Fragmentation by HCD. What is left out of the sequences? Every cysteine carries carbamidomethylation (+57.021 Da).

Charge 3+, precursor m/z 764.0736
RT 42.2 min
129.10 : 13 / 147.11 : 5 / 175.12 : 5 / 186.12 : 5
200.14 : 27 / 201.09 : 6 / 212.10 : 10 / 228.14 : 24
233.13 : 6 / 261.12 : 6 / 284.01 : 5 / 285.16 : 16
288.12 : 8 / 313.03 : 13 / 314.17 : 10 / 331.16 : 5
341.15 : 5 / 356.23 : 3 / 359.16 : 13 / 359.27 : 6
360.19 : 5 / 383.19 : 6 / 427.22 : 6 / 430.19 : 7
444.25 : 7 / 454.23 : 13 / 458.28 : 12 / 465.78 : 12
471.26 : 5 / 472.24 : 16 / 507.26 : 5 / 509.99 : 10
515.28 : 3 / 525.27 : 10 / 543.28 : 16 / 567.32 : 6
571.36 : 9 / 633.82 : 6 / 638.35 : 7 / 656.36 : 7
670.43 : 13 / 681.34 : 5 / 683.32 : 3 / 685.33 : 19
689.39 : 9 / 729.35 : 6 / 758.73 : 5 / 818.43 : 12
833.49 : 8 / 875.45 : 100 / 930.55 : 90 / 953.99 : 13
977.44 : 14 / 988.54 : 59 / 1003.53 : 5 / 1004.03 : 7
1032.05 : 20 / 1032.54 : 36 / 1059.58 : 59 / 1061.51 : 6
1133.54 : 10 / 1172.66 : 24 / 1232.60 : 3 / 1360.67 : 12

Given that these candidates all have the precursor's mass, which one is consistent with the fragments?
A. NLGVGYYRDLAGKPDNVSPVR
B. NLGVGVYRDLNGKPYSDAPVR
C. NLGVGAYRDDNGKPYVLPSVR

C

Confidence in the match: confident, 99%
What each peak is: y1 = 175.12 | y4 = 458.28 | y5 = 571.36 | y6 = 670.43 | y7 = 833.49 | y8 = 930.55 | y8(2+) = 465.78 | y17(2+) = 953.99 | y18(2+) = 1003.53 | y19(2+) = 1032.05 | b2 = 228.14 | b3 = 285.16 | b10 = 1061.51 | b13 = 1360.67 | a2 = 200.14 | internal PYV = 360.19 | y18(2+) 13C = 1004.03 | y19(2+) 13C = 1032.54